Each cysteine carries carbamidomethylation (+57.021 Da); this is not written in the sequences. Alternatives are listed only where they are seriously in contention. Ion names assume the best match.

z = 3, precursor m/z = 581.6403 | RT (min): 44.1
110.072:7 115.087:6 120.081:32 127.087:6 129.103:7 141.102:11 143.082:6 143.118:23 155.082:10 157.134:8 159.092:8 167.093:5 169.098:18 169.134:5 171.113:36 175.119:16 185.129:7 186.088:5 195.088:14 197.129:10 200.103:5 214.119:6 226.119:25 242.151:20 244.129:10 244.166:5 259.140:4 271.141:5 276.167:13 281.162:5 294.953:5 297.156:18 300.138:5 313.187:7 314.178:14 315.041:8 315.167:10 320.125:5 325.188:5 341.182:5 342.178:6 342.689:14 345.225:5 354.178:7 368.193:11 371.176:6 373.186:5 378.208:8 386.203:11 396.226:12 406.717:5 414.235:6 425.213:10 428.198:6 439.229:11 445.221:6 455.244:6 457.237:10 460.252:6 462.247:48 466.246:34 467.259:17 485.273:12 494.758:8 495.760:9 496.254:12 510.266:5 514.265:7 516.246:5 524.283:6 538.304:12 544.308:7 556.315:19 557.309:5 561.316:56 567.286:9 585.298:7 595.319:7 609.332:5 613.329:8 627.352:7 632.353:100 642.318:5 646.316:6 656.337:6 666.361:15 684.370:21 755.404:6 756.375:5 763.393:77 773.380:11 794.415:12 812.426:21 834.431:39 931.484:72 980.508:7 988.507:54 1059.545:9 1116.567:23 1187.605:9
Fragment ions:
mz,ion
175.119,y1 +R
276.167,y2 +T
462.247,y3 +W
561.316,y4 +V
281.162,y4 2+
632.353,y5 +A
763.393,y6 +M
834.431,y7 +A
931.484,y8 +P
466.246,y8 2+
988.507,y9 +G
494.758,y9 2+
1059.545,y10 +A
1116.567,y11 +G
1187.605,y12 +A
171.113,b2 +VA
242.151,b3 +A
313.187,b4 +A
414.235,b5 +T
485.273,b6 +A
556.315,b7 +A
627.352,b8 +A
684.370,b9 +G
755.404,b10 +A
812.426,b11 +G
259.140,y2-NH3
445.221,y3-NH3
457.237,y8-H2O 2+
585.298,y12-H2O 2+
656.337,y14-H2O 2+
396.226,b5-H2O
467.259,b6-H2O
538.304,b7-H2O
609.332,b8-H2O
666.361,b9-H2O
794.415,b11-H2O
143.118,a2
115.087,internal AA-CO
127.087,internal GP-CO
141.102,internal PA-CO
143.082,internal AA
155.082,internal GP
169.098,internal PA
186.088,internal GAG
200.103,internal AAG
214.119,internal AAA
226.119,internal AGP
244.129,internal AAT
271.141,internal AAAG
297.156,internal AGPA
300.138,internal PAM
315.167,internal AAAT
371.176,internal PAMA
159.092,W immonium
Candidate peptides:
* VAAATAAAGAGPAMAVWTR: 99%
Molecular formula: C76H123N23O22S
Error: +3.3 ppm
Share of listed intensity explained: 73%
Protein's organism: Homo sapiens

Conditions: The sample was taken from Homo sapiens. Digestion enzyme: trypsin. Precursor fragmentation: HCD.